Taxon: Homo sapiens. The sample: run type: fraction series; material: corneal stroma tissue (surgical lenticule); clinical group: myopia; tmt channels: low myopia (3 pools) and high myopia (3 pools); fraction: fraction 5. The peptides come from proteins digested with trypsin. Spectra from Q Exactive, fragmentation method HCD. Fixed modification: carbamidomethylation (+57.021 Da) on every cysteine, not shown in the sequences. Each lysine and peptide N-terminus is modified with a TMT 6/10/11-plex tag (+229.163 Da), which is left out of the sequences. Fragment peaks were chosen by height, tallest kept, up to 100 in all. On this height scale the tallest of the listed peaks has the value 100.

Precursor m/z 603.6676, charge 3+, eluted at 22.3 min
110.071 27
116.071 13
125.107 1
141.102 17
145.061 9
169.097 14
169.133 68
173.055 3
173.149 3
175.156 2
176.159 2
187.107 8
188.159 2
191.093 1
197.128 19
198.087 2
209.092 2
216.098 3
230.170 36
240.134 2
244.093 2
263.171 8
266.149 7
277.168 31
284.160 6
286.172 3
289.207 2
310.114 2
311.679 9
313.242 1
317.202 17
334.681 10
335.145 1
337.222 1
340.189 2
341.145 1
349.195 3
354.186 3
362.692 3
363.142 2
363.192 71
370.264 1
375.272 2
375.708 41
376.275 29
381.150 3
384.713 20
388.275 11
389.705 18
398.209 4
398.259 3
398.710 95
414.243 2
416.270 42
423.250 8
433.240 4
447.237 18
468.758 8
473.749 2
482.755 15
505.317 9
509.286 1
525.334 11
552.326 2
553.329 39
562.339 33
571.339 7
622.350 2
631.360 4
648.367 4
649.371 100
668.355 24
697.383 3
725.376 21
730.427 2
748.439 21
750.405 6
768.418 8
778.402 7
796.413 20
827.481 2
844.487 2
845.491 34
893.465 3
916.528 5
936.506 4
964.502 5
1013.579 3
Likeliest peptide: SVHN[Deamidated]GAPAPVSGEK (confidence 0.99)
Elemental formula: C73[13C]8H131N19[15N]2O25; Calculated mass: 1807.9834 Da; Precursor error: -1.3 ppm; Intensity explained: 85%; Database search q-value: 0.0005
Fragment matches: {"110.07": "imm(H)", "141.10": "internal AP-CO", "145.06": "internal SG", "169.10": "internal AP", "169.13": "internal PV-CO", "173.06": "internal N[Deamidated]G", "187.11": "internal VS", "197.13": "internal PV", "230.17": "intact tag", "240.13": "internal APA", "244.09": "internal N[Deamidated]GA", "266.15": "internal PAP", "277.17": "b3++", "284.16": "internal PVS", "289.21": "a1", "310.11": "internal HN[Deamidated]G", "317.20": "b1", "334.68": "b4++", "341.15": "internal N[Deamidated]GAP", "354.19": "b5-H2O++", "363.19": "b5++", "376.28": "y1", "381.15": "internal HN[Deamidated]GA", "388.28": "a2", "389.71": "b6-H2O++", "398.26": "b2-H2O", "398.71": "b6++", "414.24": "y6-H2O++", "416.27": "b2", "423.25": "y6++", "447.24": "b7++", "473.75": "b8-H2O++", "482.76": "b8++", "505.32": "y2", "525.33": "a3", "553.33": "b3", "562.34": "y3", "631.36": "y4-H2O", "649.37": "y4", "668.36": "b4", "697.38": "a5", "725.38": "b5", "730.43": "y5-H2O", "748.44": "y5", "768.42": "a6", "778.40": "b6-H2O", "796.41": "b6", "827.48": "y6-H2O", "845.49": "y6", "893.47": "b7", "916.53": "y7", "936.51": "a8", "964.50": "b8", "1013.58": "y8"}